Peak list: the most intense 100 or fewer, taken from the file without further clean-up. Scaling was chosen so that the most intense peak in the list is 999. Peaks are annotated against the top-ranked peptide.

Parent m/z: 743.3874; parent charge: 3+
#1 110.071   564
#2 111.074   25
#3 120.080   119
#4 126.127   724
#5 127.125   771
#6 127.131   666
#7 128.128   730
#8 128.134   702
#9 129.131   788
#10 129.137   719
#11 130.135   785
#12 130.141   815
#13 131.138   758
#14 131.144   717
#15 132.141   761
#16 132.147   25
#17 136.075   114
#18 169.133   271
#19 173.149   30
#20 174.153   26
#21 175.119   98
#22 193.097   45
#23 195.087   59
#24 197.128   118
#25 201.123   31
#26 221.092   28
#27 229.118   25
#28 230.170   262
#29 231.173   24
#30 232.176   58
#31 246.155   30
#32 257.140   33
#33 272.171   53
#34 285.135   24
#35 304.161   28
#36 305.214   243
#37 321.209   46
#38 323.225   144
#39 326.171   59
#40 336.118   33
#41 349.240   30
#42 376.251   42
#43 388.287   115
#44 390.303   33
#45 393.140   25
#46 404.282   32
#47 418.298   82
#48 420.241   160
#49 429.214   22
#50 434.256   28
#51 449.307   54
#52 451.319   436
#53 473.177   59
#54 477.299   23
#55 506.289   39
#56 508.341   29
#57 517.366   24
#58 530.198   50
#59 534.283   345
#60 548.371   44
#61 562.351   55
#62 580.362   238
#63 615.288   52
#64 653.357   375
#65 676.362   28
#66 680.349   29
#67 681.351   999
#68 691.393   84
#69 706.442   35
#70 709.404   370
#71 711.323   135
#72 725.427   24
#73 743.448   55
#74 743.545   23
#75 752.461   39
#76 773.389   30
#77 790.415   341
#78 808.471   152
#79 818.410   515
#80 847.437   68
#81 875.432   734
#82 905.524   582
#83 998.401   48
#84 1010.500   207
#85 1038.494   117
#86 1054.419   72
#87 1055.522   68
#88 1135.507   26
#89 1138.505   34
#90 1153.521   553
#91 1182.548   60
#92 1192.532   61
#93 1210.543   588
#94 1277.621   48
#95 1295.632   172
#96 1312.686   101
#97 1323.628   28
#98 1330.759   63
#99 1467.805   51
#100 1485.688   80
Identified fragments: 110.071 immonium H, 111.074 immonium H 13C, 120.080 immonium F, 126.127 reporter, 127.125 reporter, 127.131 reporter, 128.128 reporter, 128.134 reporter, 129.131 reporter, 129.137 reporter, 130.135 reporter, 130.141 reporter, 131.138 reporter, 131.144 reporter, 132.141 reporter, 132.147 reporter, 136.075 immonium Y, 169.133 int PV-28, 193.097 int GY-28, 195.087 int HG, 197.128 int PV, 201.123 int VE-28, 221.092 int GY, 229.118 int VE, 257.140 int FH-28, 285.135 int FH, 305.214 tag ion, 326.171 int PVE, 336.118 int GYD, 393.140 int GYDG, 420.241 b1, 429.214 b5-18^2, 451.319 y1, 473.177 int HGYD, 506.289 a2, 534.283 b2, 562.351 y2-18, 580.362 y2, 653.357 a3, 681.351 b3, 691.393 y3-18, 709.404 y3, 790.415 a4, 808.471 y4, 818.410 b4, 847.437 a5, 875.432 b5, 905.524 y5, 1010.500 a6, 1038.494 b6, 1135.507 b7-18, 1153.521 b7, 1182.548 a8, 1192.532 b8-18, 1210.543 b8, 1295.632 a9, 1323.628 b9
Plausible peptides:
1. [+304.2071]-DNFHGYDGIPVEEK[+304.2071] (prob. 0.99)
Modified residues: a TMTpro tag on the N-terminus and a TMTpro tag on K14; Elemental formula: C88[13C]14H152N20[15N]4O31; Theoretical neutral mass: 2227.1406 Da; Error: -0.1 ppm; Explained intensity: 88%; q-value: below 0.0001; Taxon: Mus musculus; Order taken from the database: none

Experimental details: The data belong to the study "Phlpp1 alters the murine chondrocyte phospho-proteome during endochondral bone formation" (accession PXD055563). Organism of origin: Mus musculus. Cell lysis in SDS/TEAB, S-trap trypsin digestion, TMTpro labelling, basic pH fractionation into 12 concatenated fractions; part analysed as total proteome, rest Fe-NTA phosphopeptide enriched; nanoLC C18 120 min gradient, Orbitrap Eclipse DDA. Experimental condition: material: chondrocytes; extract: total protein (unenriched); fraction: 05. Digestion enzyme: trypsin.